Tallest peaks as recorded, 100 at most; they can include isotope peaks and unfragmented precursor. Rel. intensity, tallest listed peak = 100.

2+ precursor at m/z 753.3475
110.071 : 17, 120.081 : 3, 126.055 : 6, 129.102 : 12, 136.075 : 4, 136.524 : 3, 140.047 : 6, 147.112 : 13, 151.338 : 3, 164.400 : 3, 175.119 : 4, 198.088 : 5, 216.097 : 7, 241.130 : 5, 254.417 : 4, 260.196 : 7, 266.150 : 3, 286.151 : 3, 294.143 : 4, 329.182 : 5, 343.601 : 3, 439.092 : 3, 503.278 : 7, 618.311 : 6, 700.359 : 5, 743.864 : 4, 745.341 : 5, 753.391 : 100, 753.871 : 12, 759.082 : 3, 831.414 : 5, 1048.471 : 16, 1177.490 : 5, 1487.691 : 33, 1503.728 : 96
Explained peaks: [(147.112, "y(1) +K"), (260.196, "y(2) +I"), (503.278, "y(4) +QD"), (618.311, "y(5) +D"), (831.414, "y(7) +NV"), (1048.471, "y(9) +GC[Carbamidomethyl]"), (216.097, "b(2) +QS"), (329.182, "b(3) +L"), (129.102, "y(1)-H2O"), (700.359, "y(6)-NH3"), (198.088, "b(2)-H2O")]
Matches:
* QSLEGC[Carbamidomethyl]NVDQDIK, 99%
Modifications: carbamidomethylation on C6
Molecular formula: C60H100N18O25S
Precursor mass error: -1.5 ppm
Explained intensity: 20%
Bonds covered: 8 of 12
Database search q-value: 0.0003
From protein: Uncharacterized protein (NEMVEDRAFT_v1g246345, A7SNC2)
Observed mass: 1504.680 Da
Residues whose order the peaks leave open: Q1-S2, G5-C6, N7-V8, Q10-D11

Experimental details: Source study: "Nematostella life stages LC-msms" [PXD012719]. In terms of species, the sample is from Nematostella vectensis. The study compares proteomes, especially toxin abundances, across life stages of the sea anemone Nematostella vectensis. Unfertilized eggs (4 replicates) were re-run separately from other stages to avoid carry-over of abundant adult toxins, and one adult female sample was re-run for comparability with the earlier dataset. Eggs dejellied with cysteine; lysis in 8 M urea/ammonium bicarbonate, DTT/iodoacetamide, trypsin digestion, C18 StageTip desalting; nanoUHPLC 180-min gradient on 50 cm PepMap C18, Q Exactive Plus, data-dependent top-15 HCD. Peptides were generated by digestion with trypsin. Peaks come from MaxQuant's processed lists, in which most multiply charged fragments are given as 1+.